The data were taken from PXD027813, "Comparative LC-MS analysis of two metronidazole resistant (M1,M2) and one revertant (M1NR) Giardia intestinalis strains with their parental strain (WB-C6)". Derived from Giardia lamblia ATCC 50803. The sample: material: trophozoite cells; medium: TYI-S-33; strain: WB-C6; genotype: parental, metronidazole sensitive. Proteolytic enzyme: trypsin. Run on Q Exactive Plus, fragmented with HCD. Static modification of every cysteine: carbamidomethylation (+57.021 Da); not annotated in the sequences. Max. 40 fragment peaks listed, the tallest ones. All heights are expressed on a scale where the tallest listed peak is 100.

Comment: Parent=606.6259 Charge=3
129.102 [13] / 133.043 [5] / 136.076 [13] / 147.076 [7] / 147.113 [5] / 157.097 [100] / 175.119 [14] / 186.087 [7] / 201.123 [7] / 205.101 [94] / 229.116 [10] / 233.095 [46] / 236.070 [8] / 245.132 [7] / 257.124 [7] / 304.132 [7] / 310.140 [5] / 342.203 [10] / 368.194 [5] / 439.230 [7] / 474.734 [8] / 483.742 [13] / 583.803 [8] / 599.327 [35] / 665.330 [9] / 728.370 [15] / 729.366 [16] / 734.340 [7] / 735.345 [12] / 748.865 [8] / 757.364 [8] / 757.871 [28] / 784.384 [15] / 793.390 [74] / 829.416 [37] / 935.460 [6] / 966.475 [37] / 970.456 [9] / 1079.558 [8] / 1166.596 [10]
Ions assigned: 136.08 [imm. Y] | 175.12 [y1] | 186.09 [internal AN] | 201.12 [internal SL] | 205.10 [a2] | 233.10 [b2] | 257.12 [internal ANA] | 304.13 [b3] | 439.23 [internal SLHT] | 474.73 [y9-H2O²⁺] | 483.74 [y9²⁺] | 583.80 [y11²⁺] | 599.33 [y6] | 665.33 [y12²⁺] | 728.37 [y7] | 729.37 [y14²⁺] | 748.87 [y15-H2O²⁺] | 757.87 [y15²⁺] | 784.38 [y16-H2O²⁺] | 793.39 [y16²⁺] | 829.42 [y8] | 966.48 [y9] | 1079.56 [y10] | 1166.60 [y11]
Suggested sequence: TMAGGAYSLHTEPANAAR
Est. probability: 0.99
Mods: none
Chemical formula: C76H120N24O26S
Monoisotopic mass: 1816.8526 Da
Error: +1.8 ppm
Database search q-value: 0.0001
Protein match: Ribosomal protein L37a (GL50803_005517, A8BN26)
Protein's organism: Giardia intestinalis
Stretches of unproven order: T1-M2, G5-A6, P13-A17